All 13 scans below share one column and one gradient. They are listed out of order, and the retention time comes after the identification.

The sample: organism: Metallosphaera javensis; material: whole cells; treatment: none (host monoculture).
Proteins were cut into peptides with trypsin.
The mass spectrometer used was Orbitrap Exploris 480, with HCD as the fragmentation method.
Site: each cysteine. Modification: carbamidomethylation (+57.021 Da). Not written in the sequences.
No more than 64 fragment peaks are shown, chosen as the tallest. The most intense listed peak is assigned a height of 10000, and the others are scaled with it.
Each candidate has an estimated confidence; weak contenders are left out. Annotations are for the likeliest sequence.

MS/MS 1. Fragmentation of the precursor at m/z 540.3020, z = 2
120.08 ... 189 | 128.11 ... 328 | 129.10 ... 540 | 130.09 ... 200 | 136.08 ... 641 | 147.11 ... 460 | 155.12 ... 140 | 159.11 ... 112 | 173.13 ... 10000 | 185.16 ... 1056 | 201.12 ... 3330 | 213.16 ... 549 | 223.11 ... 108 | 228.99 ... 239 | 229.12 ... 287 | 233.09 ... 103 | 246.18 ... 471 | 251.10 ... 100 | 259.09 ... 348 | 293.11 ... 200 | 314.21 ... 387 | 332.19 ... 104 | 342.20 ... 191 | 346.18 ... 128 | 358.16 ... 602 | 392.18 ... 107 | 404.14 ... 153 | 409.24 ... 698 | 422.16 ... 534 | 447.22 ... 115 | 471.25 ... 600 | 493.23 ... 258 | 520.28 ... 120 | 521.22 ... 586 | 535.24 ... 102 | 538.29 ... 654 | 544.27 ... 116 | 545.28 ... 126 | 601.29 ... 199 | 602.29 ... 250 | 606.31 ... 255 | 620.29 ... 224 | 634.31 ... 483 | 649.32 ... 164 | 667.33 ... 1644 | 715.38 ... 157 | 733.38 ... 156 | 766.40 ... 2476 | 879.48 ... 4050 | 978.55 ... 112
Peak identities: 173.13: a2, 879.48: y7, 201.12: b2, 766.40: y6, 667.33: y5, 185.16: internal-VI-CO, 409.24: y3, 538.29: y4, 136.08: imm(Y), 358.16: internal-VEE, 471.25: internal-IVEE, 521.22: internal-VEEY, 213.16: internal-VI, 129.10: y1-H2O, 422.16: internal-EEY, 246.18: y2, 147.11: y1, 314.21: b3, 259.09: internal-EE, 229.12: internal-VE, 293.11: internal-EY, 130.09: y1-NH3, 342.20: internal-IVE, 649.32: y5-H2O, 404.14: internal-EEY-H2O, 520.28: y4-H2O, 978.55: y8, 392.18: internal-EYV
Possible sequences: {"TVIVEEYVK": "confident"}
Eluted at 39.5 min

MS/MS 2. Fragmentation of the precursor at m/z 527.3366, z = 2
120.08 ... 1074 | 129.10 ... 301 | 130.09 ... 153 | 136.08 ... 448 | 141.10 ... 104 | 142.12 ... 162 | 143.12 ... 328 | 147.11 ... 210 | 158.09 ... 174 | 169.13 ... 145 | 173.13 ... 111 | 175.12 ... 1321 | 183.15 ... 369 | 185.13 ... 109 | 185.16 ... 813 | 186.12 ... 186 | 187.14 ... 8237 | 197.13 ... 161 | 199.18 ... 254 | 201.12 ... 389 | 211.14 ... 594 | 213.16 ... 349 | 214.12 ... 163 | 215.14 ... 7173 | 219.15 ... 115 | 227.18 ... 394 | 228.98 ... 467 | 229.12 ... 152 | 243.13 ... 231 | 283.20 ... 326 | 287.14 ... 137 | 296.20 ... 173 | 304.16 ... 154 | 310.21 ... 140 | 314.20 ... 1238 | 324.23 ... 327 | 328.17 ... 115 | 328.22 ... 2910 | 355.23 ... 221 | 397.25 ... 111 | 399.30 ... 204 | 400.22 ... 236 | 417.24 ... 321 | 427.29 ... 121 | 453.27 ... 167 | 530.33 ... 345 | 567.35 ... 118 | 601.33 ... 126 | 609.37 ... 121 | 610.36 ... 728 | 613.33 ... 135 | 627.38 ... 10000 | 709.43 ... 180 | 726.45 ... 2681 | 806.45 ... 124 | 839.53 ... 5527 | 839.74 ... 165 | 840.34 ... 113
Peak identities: 627.38: y5, 187.14: a2, 215.14: b2, 839.53: y7, 328.22: b3, 726.45: y6, 175.12: y1, 314.20: y5(2+), 185.16: internal-LV-CO, 610.36: y5-NH3, 211.14: internal-PL, 227.18: internal-LL, 183.15: internal-PL-CO, 213.16: internal-LV, 530.33: y4, 324.23: internal-PLL, 417.24: y3, 199.18: internal-LL-CO, 400.22: y3-NH3, 243.13: internal-LE, 399.30: a4, 709.43: y6-NH3, 158.09: y1-NH3, 453.27: internal-PLLE, 197.13: b2-H2O, 304.16: y2, 310.21: b3-H2O, 287.14: y2-NH3, 427.29: b4, 609.37: y5-H2O
Possible sequences: {"TLLVPLLER": "confident"}
Eluted at 63.4 min

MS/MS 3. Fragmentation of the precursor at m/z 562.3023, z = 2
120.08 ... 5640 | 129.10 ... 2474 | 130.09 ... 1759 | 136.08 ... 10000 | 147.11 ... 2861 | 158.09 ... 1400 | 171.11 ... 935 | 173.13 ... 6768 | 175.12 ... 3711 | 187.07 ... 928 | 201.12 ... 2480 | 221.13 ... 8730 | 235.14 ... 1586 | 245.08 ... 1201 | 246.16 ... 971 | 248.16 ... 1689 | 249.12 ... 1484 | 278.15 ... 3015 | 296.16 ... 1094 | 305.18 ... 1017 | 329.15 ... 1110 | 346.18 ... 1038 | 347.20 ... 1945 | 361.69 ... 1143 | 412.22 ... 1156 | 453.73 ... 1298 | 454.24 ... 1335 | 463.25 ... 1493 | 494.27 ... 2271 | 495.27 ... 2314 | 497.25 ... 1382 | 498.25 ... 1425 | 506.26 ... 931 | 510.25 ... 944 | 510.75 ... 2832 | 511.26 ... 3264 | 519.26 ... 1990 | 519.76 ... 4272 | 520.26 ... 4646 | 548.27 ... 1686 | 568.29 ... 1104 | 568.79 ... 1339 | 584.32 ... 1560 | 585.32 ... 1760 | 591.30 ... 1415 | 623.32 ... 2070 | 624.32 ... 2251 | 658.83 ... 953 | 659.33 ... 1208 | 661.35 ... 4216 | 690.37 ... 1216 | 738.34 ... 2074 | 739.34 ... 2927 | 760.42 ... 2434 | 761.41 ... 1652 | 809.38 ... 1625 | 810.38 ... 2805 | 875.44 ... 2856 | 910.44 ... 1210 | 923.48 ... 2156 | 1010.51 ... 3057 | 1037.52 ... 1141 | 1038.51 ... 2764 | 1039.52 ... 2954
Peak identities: 136.08: imm(Y), 173.13: a2, 661.35: y6, 1010.51: y9, 147.11: y1, 201.12: b2, 129.10: y1-H2O, 760.42: y7, 923.48: y8, 130.09: y1-NH3, 548.27: y5, 463.25: b4, 497.25: y9-NH3(2+), 454.24: y8-NH3(2+)+i, 453.73: y8-NH3(2+), 346.18: b3-H2O, 305.18: y3
Possible sequences: {"LSYVLNESAK": "confident"}
Eluted at 33.8 min

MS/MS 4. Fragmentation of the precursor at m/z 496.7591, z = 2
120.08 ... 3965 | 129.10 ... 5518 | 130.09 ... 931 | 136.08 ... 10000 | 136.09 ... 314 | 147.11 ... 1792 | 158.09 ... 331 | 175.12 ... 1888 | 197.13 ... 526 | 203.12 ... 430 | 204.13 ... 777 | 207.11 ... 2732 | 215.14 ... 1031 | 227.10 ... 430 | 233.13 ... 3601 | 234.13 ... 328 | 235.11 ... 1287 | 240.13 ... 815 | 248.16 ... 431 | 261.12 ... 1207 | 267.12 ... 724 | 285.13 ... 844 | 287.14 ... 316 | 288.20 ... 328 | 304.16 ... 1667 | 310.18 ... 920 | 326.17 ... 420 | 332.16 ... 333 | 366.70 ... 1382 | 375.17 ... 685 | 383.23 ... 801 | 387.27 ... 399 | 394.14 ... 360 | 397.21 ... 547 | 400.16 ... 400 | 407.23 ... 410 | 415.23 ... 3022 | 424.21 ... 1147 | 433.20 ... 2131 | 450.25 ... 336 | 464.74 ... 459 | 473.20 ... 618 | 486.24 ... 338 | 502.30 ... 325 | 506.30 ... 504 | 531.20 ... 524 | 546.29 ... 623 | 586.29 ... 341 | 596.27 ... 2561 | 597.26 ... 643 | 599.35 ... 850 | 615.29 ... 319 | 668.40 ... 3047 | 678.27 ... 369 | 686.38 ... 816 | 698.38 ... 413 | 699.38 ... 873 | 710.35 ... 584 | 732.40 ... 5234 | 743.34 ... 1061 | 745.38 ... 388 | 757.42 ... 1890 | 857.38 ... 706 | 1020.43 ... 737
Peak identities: 136.08: imm(Y), 129.10: y1-H2O, 732.40: y6, 233.13: a2, 668.40: y6-CH4SO, 415.23: y7(2+), 147.11: y1, 366.70: y6(2+), 261.12: b2, 130.09: y1-NH3, 383.23: y7-CH4SO(2+), 473.20: internal-PEVM(ox), 506.30: y4, 326.17: internal-PEV, 407.23: y3, 586.29: b5
Possible sequences: {"YPPEVM(ox)LK": "confident"}
Probably mixed in: LEKPYNFYEER [z=3] - 175.12: y1, 304.16: y2, 433.20: y3, 596.27: y4, 743.34: y5, 745.38: b6, 857.38: y6
Eluted at 32.4 min

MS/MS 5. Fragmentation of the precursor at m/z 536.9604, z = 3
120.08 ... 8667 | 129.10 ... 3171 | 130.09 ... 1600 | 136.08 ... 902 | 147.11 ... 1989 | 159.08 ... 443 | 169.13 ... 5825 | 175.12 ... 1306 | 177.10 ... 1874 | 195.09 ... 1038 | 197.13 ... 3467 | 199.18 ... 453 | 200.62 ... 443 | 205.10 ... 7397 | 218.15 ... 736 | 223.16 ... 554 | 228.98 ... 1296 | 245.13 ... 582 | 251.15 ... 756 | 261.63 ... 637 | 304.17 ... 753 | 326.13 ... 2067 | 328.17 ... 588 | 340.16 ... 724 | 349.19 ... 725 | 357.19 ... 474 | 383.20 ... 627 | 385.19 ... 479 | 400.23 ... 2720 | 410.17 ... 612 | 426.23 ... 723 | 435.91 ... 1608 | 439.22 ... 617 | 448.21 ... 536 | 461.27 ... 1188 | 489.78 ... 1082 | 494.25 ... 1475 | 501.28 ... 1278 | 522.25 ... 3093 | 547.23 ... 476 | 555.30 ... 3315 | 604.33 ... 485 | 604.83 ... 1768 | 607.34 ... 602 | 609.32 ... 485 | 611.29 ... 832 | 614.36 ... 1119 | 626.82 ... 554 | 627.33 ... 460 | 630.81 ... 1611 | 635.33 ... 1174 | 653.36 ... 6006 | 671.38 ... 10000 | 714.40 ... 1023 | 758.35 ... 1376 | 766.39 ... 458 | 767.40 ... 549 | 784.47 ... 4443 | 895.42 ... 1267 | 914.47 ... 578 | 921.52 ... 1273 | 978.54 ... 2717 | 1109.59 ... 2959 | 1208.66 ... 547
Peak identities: 671.38: y6, 120.08: imm(F), 205.10: b2, 653.36: y12(2+), 169.13: internal-VP-CO, 784.47: y7, 197.13: internal-VP, 555.30: y10(2+), 522.25: internal-PVMGH, 1109.59: y10, 400.23: y3, 978.54: y9, 326.13: internal-MGH, 177.10: a2, 604.83: y11(2+), 435.91: y12(3+), 175.12: y1, 501.28: y4, 921.52: y8, 461.27: y8(2+), 635.33: internal-PVMGHI, 614.36: y5, 489.78: y9(2+), 195.09: internal-GH, 251.15: internal-HI, 304.17: b3, 383.20: b4-H2O, 439.22: internal-MGHI, 328.17: internal-PVM, 223.16: internal-HI-CO, 1208.66: y11, 385.19: internal-PVMG, 200.62: y3(2+)
Possible sequences: {"FGVPVMGHIGLTPQR": "confident"}
Probably mixed in: KGGNPFIHFFDMAK [z=3] - 147.11: y1, 218.15: y2, 349.19: y3, 357.19: b4, 611.29: y5, 714.40: b7, 758.35: y6, 895.42: y7
Eluted at 51.8 min

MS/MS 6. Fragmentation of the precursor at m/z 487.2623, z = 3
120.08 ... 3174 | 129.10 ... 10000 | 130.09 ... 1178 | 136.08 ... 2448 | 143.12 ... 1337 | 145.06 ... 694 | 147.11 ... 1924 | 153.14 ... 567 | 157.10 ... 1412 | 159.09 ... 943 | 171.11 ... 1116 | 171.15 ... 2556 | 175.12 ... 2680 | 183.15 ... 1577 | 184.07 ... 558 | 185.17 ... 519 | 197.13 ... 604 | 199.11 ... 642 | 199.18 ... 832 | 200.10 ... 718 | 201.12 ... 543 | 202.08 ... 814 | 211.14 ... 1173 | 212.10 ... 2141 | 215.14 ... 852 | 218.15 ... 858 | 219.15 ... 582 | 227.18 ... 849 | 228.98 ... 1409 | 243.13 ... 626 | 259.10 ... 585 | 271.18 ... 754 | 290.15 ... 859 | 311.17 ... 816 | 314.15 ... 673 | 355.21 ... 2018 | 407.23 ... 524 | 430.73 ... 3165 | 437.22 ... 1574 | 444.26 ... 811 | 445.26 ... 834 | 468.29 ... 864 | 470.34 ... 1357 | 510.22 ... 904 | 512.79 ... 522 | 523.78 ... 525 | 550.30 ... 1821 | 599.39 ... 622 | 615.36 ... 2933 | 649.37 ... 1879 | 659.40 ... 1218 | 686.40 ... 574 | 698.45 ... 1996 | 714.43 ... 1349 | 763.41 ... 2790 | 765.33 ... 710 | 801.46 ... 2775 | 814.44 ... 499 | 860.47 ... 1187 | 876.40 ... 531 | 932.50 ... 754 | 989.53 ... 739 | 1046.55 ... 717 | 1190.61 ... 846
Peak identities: 129.10: a2, 120.08: imm(F), 615.36: y5, 801.46: y7, 355.21: y3, 147.11: y1, 157.10: b2, 714.43: y6, 130.09: y1-NH3, 468.29: y4, 218.15: y2, 1190.61: y12, 202.08: internal-GSG, 932.50: y8, 989.53: y9, 1046.55: y10, 259.10: internal-GSGG, 184.07: internal-GSG-H2O, 201.12: y2-NH3, 523.78: y10(2+)
Possible sequences: {"GVIGSGGMSVFLHAK": "confident"}
Eluted at 47.2 min

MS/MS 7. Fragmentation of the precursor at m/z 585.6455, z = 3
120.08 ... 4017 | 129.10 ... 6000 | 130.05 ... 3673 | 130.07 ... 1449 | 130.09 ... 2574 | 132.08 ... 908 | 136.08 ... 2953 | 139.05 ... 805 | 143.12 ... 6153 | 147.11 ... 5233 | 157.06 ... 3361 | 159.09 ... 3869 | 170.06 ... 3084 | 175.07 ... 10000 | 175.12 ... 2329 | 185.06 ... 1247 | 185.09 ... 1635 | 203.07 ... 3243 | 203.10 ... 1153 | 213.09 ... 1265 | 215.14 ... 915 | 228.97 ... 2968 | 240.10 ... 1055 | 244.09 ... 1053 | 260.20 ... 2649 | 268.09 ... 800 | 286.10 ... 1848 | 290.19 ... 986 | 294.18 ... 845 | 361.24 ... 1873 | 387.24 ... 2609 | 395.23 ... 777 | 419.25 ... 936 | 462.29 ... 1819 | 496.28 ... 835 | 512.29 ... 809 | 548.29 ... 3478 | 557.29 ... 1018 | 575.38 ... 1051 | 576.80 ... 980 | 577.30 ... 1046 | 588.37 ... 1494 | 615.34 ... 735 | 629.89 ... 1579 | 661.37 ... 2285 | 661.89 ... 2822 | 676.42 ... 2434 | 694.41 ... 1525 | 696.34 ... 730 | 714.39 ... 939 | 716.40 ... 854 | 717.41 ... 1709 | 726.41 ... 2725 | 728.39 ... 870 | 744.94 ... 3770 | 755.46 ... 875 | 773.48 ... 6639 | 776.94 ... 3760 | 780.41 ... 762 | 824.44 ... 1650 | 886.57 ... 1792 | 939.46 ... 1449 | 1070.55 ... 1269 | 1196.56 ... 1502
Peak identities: 773.48: y7, 129.10: y1-H2O, 147.11: y1, 120.08: imm(F), 260.20: y2, 387.24: y7(2+), 130.09: y1-NH3, 676.42: y6, 361.24: y3, 462.29: y4, 886.57: y8, 575.38: y5, 755.46: y7-H2O
Possible sequences: {"ESTEM(ox)FKLPTLTTLK": "confident"}
Eluted at 58.9 min

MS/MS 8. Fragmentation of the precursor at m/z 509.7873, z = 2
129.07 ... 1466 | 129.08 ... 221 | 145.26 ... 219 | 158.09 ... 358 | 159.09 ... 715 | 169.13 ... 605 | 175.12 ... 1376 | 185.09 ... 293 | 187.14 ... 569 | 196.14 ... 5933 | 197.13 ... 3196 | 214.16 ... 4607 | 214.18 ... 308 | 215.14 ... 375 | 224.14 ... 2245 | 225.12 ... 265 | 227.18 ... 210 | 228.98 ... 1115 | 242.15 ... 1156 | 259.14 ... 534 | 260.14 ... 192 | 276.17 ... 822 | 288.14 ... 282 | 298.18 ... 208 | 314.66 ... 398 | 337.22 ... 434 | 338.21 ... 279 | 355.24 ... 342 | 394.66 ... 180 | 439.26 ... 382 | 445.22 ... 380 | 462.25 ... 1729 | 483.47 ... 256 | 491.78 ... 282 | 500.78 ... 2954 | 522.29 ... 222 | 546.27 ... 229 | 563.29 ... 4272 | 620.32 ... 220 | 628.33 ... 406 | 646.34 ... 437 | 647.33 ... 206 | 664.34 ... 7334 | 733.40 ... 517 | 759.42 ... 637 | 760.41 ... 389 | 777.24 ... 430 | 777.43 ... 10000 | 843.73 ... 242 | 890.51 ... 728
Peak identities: 777.43: y6, 664.34: y5, 214.16: a2, 563.29: y4, 197.13: internal-LT-H2O, 500.78: prec-H2O(2+), 224.14: b2-H2O, 462.25: y3, 175.12: y1, 242.15: b2, 276.17: y2, 890.51: y7, 159.09: imm(W), 759.42: y6-H2O, 187.14: internal-LT-CO, 259.14: y2-NH3, 646.34: y5-H2O, 337.22: b3-H2O, 439.26: b4-NH3, 445.22: y3-NH3, 215.14: internal-LT, 158.09: y1-NH3, 355.24: b3, 288.14: internal-TW, 338.21: b3-NH3, 225.12: b2-NH3, 546.27: y4-NH3, 227.18: internal-IL, 260.14: internal-TW-CO
Possible sequences: {"QILTTWTR": "confident"}
Eluted at 38.5 min

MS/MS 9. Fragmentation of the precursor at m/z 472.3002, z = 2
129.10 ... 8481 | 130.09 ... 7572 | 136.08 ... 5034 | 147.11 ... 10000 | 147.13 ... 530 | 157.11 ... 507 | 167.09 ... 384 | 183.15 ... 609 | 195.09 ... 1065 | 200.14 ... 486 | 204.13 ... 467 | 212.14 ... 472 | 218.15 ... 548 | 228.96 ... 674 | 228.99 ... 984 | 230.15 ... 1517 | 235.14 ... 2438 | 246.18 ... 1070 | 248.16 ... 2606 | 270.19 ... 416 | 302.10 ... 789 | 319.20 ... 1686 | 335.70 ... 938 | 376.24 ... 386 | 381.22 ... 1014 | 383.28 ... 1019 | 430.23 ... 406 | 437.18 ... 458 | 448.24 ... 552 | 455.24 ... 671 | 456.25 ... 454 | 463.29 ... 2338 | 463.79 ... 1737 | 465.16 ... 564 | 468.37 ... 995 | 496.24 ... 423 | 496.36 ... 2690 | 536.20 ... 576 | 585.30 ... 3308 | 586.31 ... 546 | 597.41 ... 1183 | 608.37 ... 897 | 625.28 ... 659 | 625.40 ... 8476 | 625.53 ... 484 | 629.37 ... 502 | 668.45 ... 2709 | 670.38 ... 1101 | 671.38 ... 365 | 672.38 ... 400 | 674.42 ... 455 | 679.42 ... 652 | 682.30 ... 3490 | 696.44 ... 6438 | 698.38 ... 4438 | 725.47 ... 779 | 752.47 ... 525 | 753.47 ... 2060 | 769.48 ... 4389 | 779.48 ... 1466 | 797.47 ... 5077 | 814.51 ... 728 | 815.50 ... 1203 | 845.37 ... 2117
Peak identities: 147.11: y1, 129.10: y1-H2O, 625.40: b5, 130.09: y1-NH3, 696.44: b6, 769.48: y7-H2O, 668.45: a6, 496.36: b4, 248.16: y2, 463.29: prec-H2O(2+), 463.79: prec-NH3(2+), 319.20: y3, 230.15: y2-H2O, 779.48: b7-H2O, 597.41: a5, 383.28: b3, 468.37: a4, 608.37: b5-NH3, 679.42: b6-NH3, 448.24: y4, 674.42: y6, 270.19: b2, 430.23: y4-H2O
Possible sequences: {"RILIEATK": "confident"}
Eluted at 23.3 min

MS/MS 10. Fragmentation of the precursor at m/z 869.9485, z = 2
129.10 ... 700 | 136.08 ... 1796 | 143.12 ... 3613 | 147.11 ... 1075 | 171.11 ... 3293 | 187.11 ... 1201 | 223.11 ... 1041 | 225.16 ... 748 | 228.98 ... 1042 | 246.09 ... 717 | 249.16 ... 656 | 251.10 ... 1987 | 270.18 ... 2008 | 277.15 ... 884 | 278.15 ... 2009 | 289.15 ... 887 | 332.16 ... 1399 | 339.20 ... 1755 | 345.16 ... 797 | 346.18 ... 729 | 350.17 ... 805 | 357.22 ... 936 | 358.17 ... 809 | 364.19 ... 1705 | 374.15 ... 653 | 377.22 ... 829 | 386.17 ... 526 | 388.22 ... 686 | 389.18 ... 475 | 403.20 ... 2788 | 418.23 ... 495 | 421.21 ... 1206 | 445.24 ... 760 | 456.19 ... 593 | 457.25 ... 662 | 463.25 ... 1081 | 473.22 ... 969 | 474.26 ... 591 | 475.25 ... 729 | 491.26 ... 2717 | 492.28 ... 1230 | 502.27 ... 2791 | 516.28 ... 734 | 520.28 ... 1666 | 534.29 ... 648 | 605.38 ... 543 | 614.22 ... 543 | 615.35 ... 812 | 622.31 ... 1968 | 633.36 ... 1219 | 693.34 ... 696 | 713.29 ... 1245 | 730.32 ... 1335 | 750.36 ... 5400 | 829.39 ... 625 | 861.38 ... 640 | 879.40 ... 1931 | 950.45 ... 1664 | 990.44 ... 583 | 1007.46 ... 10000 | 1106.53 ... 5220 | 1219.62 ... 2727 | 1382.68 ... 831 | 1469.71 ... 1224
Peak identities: 1007.46: y10, 750.36: y7, 1106.53: y11, 143.12: a2, 171.11: b2, 502.27: b5-H2O, 1219.62: y12, 491.26: y4, 278.15: y2, 270.18: b3, 251.10: internal-SY, 622.31: y5, 879.40: y8, 136.08: imm(Y), 339.20: b4-H2O, 364.19: internal-SYL, 520.28: b5, 950.45: y9, 332.16: internal-VSY-H2O, 1469.71: y14, 633.36: b6, 187.11: internal-VS, 463.25: internal-IVSY, 147.11: y1, 223.11: internal-SY-CO, 277.15: internal-YL, 1382.68: y13, 377.22: y3, 615.35: b6-H2O, 350.17: internal-VSY, 345.16: internal-MNV, 346.18: internal-SYL-H2O, 246.09: internal-MN, 129.10: y1-H2O, 693.34: y6, 249.16: internal-YL-CO, 374.15: internal-GAMN, 990.44: y10-NH3
Possible sequences: {"GIVSYLVGAEGAMNVMK": "confident"}
Eluted at 69.2 min

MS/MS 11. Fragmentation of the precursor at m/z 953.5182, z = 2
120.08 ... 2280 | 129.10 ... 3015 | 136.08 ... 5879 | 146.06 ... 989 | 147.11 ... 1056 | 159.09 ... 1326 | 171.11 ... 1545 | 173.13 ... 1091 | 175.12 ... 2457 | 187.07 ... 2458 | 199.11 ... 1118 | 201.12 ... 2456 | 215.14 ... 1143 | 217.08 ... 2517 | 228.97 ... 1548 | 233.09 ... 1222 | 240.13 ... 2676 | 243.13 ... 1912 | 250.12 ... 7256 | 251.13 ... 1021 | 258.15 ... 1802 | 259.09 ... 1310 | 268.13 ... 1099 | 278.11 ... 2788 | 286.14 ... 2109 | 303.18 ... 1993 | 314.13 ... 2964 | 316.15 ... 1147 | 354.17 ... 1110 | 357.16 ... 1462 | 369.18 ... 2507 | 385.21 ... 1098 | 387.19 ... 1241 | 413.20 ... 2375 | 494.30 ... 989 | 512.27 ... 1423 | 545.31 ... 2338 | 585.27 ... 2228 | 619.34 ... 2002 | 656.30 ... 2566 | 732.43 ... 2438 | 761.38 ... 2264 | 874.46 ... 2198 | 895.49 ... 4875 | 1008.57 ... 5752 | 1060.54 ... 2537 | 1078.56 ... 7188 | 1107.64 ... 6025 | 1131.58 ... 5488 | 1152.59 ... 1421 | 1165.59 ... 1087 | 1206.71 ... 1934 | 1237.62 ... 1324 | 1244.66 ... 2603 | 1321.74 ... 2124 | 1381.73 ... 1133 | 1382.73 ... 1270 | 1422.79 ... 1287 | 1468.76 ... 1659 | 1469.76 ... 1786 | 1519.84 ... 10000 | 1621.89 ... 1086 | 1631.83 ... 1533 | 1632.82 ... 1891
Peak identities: 1519.84: y13, 1107.64: y9, 136.08: imm(Y), 1008.57: y8, 895.49: y7, 314.13: internal-PTD, 369.18: b4-H2O, 187.07: b2, 175.12: y1, 732.43: y6, 413.20: internal-PTDV, 1321.74: y11, 286.14: b3, 619.34: y5, 1206.71: y10, 258.15: a3, 512.27: internal-PTDVV, 1422.79: y12, 387.19: b4, 316.15: internal-TDV, 268.13: b3-H2O
Possible sequences: {"EGVTPTDVVLYITETLR": "fairly confident"}
Probably mixed in: NYSEFEKLGVQLVGLSVDSIYSHIAWLTDIEQR [z=4] - 278.11: b2, 303.18: y2, 545.31: y4, 761.38: y6, 874.46: y7, 1060.54: y8, 1131.58: y9, 1244.66: y10, 1381.73: y11, 1468.76: y12
Eluted at 79.6 min

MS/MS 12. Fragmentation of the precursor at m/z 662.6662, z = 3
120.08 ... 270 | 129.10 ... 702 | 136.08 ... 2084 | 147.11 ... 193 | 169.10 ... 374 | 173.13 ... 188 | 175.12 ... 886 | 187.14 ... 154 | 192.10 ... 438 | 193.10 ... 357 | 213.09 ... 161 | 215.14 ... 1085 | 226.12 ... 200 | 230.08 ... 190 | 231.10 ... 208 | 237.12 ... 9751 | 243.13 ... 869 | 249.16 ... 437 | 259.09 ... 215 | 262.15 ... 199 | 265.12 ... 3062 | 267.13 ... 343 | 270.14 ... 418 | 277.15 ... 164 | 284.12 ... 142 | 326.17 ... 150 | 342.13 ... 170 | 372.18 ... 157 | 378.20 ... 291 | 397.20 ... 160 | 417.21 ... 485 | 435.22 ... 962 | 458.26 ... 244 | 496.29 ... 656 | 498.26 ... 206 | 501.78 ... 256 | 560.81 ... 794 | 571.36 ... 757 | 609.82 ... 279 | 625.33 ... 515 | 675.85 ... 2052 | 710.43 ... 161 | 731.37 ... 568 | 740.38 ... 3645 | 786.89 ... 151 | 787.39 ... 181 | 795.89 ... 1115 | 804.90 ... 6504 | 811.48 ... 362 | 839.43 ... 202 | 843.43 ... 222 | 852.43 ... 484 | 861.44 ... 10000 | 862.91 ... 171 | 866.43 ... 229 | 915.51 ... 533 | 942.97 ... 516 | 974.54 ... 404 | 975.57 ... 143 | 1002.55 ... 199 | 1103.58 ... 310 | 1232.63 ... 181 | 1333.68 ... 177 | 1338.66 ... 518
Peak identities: 861.44: y14(2+), 237.12: a2, 804.90: y13(2+), 740.38: y12(2+), 265.12: b2, 136.08: imm(Y), 675.85: y11(2+), 795.89: y13-H2O(2+), 215.14: internal-LE-CO, 175.12: y1, 243.13: internal-LE, 560.81: y9(2+), 571.36: y5, 496.29: y8(2+), 731.37: y12-H2O(2+), 942.97: y15(2+), 625.33: y10(2+), 852.43: y14-H2O(2+), 249.16: internal-YL-CO, 974.54: y8-NH3, 811.48: y7-NH3, 1103.58: y9-NH3, 378.20: b3, 259.09: internal-EE, 231.10: internal-ET, 262.15: y2, 1232.63: y10-NH3, 1333.68: y11-NH3, 277.15: internal-YL, 710.43: y6-NH3, 213.09: internal-ET-H2O, 372.18: internal-LEE
Possible sequences: {"TYLEETEEYTRPIVSR": "confident"}
Eluted at 47.1 min

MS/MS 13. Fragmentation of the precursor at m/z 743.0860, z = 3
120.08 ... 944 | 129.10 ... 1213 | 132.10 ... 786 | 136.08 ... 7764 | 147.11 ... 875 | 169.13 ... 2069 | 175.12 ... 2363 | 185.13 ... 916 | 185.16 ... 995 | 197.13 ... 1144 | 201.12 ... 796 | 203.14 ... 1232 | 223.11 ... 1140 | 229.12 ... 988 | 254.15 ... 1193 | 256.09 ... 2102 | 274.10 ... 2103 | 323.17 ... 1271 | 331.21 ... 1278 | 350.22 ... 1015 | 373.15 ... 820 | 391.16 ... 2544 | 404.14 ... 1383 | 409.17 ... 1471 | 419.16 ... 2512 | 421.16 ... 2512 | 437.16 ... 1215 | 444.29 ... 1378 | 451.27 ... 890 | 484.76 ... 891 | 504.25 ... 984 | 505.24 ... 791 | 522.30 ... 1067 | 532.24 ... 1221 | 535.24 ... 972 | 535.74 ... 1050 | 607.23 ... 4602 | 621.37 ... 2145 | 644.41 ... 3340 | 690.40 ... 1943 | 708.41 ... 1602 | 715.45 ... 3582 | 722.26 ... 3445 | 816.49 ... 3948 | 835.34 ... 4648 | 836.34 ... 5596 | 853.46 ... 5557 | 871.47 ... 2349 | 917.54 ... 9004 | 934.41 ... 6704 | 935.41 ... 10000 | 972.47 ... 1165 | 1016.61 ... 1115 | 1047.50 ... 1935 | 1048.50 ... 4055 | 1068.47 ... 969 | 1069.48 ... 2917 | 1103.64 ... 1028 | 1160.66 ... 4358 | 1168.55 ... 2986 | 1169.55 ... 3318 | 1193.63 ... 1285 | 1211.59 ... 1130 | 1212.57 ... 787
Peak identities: 136.08: imm(Y), 853.46: b8-H2O, 1160.66: y12, 175.12: y1, 871.47: b8, 621.37: b6, 690.40: b7-H2O, 708.41: b7, 1193.63: b12-H2O, 331.21: y3, 254.15: internal-PVG, 1016.61: y10, 522.30: b5, 1103.64: y11, 350.22: b3, 185.16: a2, 484.76: b9(2+), 451.27: b4
Possible sequences: {"VIHTAVSYPVGSITTASIVGVR": "confident"}
Eluted at 55.6 min